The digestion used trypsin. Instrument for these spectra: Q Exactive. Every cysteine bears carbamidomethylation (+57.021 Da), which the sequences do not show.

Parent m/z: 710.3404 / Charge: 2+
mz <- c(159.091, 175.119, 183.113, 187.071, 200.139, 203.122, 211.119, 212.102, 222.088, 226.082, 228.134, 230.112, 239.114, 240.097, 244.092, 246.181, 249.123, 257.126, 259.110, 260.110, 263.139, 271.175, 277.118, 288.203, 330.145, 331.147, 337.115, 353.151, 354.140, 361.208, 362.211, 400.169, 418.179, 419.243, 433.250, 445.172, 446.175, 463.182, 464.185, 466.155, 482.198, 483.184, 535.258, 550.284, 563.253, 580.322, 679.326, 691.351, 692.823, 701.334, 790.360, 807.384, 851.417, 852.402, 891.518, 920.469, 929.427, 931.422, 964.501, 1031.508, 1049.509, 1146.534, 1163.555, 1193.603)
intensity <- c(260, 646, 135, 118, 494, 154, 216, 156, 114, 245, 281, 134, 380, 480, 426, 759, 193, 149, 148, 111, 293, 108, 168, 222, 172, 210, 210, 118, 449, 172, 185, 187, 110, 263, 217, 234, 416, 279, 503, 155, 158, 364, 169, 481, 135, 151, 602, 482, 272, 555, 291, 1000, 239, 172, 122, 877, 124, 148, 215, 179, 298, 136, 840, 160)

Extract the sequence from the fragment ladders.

The neutral mass calculated from the precursor m/z 710.3404 and charge 2+ is 1418.666 Da.

We read the y series from the C-terminus, starting from water plus a proton (19.018):
y1 175.119: +156.101 = R
y2 288.203: +113.084 = L/I
y3 419.243: +131.040 = M
y4 550.284: +131.041 = M
y5 679.326: +129.042 = E
y6 807.384: +128.058 = Q
y7 920.469: +113.085 = L/I
y8 1049.509: +129.040 = E
y9 1163.555: +114.046 = N
Intact peptide (MH+) less the final y ion: 256.12 = maybe Q + Q

The steps fix <gap 256.12>NELQEMMLR, where a mass stands for residues that they leave open. L stands for leucine or isoleucine, which have the same mass.

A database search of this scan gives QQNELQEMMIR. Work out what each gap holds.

QQ accounts for the 256.12 gap (calc. 256.117).
The peptide's calculated mass is 1418.665 Da.

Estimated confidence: 0.99
Peak assignments: 175.119: y1 | 288.203: y2 | 419.243: y3 | 550.284: y4 | 679.326: y5 | 807.384: y6 | 920.469: y7 | 1049.509: y8 | 1163.555: y9 | 257.126: b2 | 271.175: y2-NH3 | 790.360: y6-NH3 | 1031.508: y8-H2O | 1146.534: y9-NH3 | 239.114: b2-H2O | 240.097: b2-NH3 | 354.140: b3-NH3 | 482.198: b4-H2O | 483.184: b4-NH3 | 701.334: parent-H2O++ | 226.082: internal NE-H2O | 244.092: internal NE